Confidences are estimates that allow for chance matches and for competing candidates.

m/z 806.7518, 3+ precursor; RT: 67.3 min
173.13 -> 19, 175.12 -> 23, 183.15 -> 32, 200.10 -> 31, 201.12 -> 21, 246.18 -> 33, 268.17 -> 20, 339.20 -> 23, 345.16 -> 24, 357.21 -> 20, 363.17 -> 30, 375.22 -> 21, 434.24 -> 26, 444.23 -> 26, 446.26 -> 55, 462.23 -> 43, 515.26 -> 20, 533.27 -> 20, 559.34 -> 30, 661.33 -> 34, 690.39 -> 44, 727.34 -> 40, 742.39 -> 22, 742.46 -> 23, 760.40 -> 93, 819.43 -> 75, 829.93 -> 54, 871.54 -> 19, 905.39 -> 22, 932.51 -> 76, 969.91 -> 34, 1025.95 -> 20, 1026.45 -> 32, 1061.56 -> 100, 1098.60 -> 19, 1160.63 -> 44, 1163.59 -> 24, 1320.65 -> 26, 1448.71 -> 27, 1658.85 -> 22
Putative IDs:
- SAFGVAQVPLGAC[+57.0215]VEIEMIAEVK, 99%
Calculated monoisotopic mass: 2417.2335 Da
Cleavages seen: 16 of 22
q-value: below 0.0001
Protein match: Putative translation initiation inhibitor (Endoribonuclease), YjgF-family (H16_A2660, Q0K8D1)
Species: Cupriavidus necator
Neutral mass: 2417.234 Da
Order taken from the database: S1-G4, P9-L10, G11-A12, V22-K23
Peak labels: 246.18 is y2, 375.22 is y3, 446.26 is y4, 559.34 is y5, 690.39 is y6, 819.43 is y7, 932.51 is y8, 1061.56 is y9, 1160.63 is y10, 1320.65 is y11, 1448.71 is y13, 1658.85 is y15, 829.93 is y15^2, 363.17 is b4, 462.23 is b5, 533.27 is b6, 661.33 is b7, 760.40 is b8, 1098.60 is b12, 357.21 is y3-H2O, 345.16 is b4-H2O, 444.23 is b5-H2O, 515.26 is b6-H2O, 742.39 is b8-H2O, 434.24 is a5, 200.10 is AQ internal, 268.17 is PLG internal, 339.20 is PLGA internal

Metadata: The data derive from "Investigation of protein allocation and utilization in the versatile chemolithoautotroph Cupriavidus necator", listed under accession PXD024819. organism=Cupriavidus necator H16. Sample details: strain: H16 (DSM 428); genome: GCA_000009285.2; material: whole cells; setting: chemostat steady state; medium: minimal medium, ammonium limitation (fructose carbon source); dilution rate: 0.25 per hour. The protease used was trypsin. MS2 spectra: HCD, acquired on Q Exactive HF.